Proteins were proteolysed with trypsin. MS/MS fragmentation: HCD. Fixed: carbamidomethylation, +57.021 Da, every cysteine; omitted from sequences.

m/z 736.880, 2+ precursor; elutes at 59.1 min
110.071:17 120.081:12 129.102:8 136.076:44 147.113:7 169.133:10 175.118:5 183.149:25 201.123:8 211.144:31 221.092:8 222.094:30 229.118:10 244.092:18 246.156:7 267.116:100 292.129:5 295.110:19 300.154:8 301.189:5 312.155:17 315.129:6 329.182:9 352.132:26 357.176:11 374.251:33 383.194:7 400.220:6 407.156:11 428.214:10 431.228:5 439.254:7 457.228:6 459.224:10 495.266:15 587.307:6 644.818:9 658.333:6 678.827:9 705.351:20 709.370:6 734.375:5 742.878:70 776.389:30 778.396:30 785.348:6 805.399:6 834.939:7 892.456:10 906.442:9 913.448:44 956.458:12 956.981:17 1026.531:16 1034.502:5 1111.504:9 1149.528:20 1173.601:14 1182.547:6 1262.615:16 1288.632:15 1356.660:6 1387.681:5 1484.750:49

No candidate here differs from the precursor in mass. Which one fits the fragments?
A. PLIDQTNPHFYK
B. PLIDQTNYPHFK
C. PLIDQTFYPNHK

Option C. Matched b and y ion counts: 8 for A, 8 for B and 10 for C.

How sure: 0.99
What each peak is: immonium H 110.071, immonium F 120.081, y1-18 129.102, immonium Y 136.076, y1 147.113, a2 183.149, b2 211.144, internal IDQ 357.176, b4 439.254, y4 495.266, y5 658.333, y6 805.399, y7 906.442, y8 1034.502, y9 1149.528, y10 1262.615